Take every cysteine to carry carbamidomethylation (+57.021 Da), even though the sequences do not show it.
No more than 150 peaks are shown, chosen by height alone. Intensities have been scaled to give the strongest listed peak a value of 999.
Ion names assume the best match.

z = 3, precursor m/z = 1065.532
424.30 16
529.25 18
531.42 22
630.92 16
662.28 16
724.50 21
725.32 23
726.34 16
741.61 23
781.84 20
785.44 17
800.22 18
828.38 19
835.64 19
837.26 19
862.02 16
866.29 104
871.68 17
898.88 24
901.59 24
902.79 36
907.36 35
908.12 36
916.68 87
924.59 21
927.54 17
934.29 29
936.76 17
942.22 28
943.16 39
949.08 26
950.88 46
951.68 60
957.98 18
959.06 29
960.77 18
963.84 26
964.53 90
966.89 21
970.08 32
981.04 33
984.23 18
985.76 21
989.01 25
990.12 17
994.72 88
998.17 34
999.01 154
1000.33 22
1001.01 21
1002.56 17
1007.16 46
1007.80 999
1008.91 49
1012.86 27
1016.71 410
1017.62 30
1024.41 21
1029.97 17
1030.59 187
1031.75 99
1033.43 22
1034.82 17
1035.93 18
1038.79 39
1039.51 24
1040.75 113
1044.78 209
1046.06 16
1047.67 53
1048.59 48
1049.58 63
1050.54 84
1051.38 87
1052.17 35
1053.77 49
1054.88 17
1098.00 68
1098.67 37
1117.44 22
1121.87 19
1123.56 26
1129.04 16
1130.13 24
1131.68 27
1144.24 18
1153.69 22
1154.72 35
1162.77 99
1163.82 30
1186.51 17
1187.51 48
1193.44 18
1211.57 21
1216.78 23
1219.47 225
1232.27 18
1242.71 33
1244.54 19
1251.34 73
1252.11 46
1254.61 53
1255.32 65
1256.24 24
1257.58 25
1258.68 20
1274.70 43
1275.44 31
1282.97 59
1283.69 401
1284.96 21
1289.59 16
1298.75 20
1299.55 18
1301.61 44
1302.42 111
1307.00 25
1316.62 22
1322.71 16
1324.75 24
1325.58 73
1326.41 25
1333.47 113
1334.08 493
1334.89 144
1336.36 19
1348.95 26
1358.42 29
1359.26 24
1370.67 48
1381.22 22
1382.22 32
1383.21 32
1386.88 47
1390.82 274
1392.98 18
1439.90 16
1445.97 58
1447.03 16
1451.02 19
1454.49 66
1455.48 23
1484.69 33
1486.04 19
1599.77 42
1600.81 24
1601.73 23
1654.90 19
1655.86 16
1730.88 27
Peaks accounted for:
y7 901.59
y8 +E 1030.59
y16²⁺ 1040.75
y17²⁺ +D 1098.00
y18²⁺ +E 1162.77
y19²⁺ +L 1219.47
y20²⁺ +A 1254.61
y22²⁺ +TG 1334.08
y25³⁺ +IQI 1007.80
b26³⁺ 1016.71
y8 isotope 1031.75
Proposed sequence: SSIQITGALEDQM[Oxidation]NQLKQYEHNIINYK
Conf.: high, 90%
Share of listed intensity explained: 34%
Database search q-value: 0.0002
Protein match: Alpha-actinin-2 (Actn2, Q9JI91)
Taxon: Mus musculus
Observed mass: 3193.574 Da
Order taken from the database: I3-I5, T6-G7, Q12-Y19, H21-Y26

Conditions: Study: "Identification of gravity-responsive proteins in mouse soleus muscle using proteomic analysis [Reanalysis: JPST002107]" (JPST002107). The sample was prepared from Mus musculus. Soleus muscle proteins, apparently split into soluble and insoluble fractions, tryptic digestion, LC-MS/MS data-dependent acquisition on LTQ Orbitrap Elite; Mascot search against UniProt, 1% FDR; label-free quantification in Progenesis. Sample conditions: strain: C57BL/6J; material: soleus muscle; treatment: hindlimb unloading. Enzyme: trypsin. Data acquired on LTQ Orbitrap Elite. Fragment m/z values are accurate only to about 0.5.